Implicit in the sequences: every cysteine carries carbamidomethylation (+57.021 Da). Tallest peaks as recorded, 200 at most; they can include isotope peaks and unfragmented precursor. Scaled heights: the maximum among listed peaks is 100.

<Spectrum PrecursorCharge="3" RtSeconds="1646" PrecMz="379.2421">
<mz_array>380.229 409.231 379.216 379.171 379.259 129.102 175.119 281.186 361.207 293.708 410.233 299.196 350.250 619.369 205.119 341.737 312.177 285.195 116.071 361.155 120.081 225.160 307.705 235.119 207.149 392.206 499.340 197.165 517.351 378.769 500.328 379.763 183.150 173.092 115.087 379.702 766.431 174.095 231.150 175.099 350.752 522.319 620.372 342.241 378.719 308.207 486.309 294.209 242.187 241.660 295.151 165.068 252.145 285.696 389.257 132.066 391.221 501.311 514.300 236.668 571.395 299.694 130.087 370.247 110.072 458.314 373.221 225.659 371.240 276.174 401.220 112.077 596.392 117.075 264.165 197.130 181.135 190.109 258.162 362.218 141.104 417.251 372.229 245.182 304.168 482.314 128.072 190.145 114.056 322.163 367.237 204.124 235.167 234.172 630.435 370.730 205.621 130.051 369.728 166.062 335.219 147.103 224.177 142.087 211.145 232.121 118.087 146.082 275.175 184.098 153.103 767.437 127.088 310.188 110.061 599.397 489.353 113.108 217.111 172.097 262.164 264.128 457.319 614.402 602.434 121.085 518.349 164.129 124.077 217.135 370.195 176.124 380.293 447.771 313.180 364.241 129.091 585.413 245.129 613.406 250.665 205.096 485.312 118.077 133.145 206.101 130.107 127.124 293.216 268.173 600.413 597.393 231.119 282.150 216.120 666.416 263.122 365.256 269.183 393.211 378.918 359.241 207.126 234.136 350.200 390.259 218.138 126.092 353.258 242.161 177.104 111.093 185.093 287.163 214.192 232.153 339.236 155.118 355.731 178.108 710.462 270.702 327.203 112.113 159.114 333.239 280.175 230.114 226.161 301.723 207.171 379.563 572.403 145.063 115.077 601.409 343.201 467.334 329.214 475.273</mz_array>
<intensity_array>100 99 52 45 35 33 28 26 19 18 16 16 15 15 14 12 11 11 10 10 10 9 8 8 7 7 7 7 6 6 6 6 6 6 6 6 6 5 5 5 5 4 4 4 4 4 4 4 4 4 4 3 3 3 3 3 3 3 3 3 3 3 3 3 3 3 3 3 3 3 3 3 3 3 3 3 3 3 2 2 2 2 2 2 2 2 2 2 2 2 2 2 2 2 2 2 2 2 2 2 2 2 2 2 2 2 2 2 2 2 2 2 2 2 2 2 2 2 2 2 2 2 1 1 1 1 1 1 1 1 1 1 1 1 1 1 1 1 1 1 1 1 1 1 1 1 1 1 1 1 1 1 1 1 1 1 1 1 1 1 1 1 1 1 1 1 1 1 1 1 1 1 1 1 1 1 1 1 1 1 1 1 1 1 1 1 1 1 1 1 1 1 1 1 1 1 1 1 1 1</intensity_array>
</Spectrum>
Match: KIKFPLPHR
ID confidence: 99%
Alternatives: -
Elemental formula: C55H90N16O10
Theoretical neutral mass: 1134.7026 Da
Bonds covered: 7 of 8
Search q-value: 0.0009
Precursor neutral mass: 1134.704 Da
What each peak is: 175.119 -> y1+; 312.177 -> y2+; 409.231 -> y3+; 205.119 -> y3++; 522.319 -> y4+; 619.369 -> y5+; 310.188 -> y5++; 766.431 -> y6+; 447.771 -> y7++; 242.187 -> b2+; 517.351 -> b4+; 614.402 -> b5+; 307.705 -> b5++; 295.151 -> y2-NH3+; 391.221 -> y3-H2O+; 392.206 -> y3-NH3+; 224.177 -> b2-H2O+; 225.160 -> b2-NH3+; 353.258 -> b3-NH3+; 499.340 -> b4-H2O+; 500.328 -> b4-NH3+; 250.665 -> b4-NH3++; 596.392 -> b5-H2O+; 299.196 -> b5-NH3++; 710.462 -> b6-NH3+; 355.731 -> b6-NH3++; 214.192 -> a2+; 489.353 -> a4+; 183.150 -> internal-PL-CO; 207.126 -> internal-PH-CO; 211.145 -> internal-PL; 217.135 -> internal-FP-CO; 235.119 -> internal-PH; 245.129 -> internal-FP; 389.257 -> internal-IKF; 486.309 -> internal-IKFP; 110.072 -> imm. H; 120.081 -> imm. F; 121.085 -> imm. F isotope; 176.124 -> y1+ isotope; 205.621 -> y3++ isotope; 226.161 -> b2-NH3+ isotope; 308.207 -> b5++ isotope; 313.180 -> y2+ isotope; 390.259 -> internal-IKF isotope; 393.211 -> y3-NH3+ isotope; 410.233 -> y3+ isotope; 597.393 -> b5-H2O+ isotope; 620.372 -> y5+ isotope; 767.437 -> y6+ isotope

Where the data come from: Organism: Homo sapiens. Sample conditions: strain: BT245; material: cells; genotype: H3K27M mutant (parental); health: diffuse midline glioma, H3K27-altered; treatment: untreated; medium: tumour stem medium; extract: HLA class I immunoprecipitation (W6/32). The peptides went into the measurement without being digested by a protease. Spectra were acquired by HCD fragmentation; the instrument was Orbitrap Exploris 480.